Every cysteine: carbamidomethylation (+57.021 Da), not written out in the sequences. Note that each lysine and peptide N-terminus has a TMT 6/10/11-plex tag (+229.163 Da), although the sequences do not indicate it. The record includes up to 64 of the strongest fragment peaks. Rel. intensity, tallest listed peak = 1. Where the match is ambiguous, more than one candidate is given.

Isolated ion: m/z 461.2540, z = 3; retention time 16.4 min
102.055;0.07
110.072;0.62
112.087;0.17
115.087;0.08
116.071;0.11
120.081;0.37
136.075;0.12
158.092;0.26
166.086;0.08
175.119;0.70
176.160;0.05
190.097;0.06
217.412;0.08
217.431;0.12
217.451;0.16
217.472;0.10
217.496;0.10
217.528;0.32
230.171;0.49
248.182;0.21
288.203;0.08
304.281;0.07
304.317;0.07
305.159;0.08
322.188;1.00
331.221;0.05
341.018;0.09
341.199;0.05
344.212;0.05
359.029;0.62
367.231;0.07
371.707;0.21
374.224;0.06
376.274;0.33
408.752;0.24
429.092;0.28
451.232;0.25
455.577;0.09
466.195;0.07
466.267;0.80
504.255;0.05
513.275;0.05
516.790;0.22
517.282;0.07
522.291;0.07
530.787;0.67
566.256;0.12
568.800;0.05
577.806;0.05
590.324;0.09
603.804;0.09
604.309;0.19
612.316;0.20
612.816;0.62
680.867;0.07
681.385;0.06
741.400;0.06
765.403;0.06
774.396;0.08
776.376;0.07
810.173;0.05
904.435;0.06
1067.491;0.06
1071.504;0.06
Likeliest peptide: NKDDEFR (95%)
Precursor mass error: -0.1 ppm; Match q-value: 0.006; Observed mass: 1380.740 Da
Explained peaks:
102.055  immonium E
112.087  immonium R-NH3
120.081  immonium F
158.092  y1-NH3
175.119  y1
230.171  cleaved tag
305.159  y2-NH3
322.188  y2
344.212  b1
408.752  b3²⁺
451.232  y3
455.577  prec-NH3³⁺
466.267  b4²⁺
530.787  b5²⁺
566.256  y4

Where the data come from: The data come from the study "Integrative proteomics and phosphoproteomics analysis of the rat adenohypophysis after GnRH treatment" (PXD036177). Sample species: Rattus norvegicus. Experimental condition: material: adenohypophysis; multiplexed conditions: negative control and GnRH (gonadorelin) treated. Protein cleavage by trypsin. Mass spectrometer Q Exactive HF, fragmentation HCD.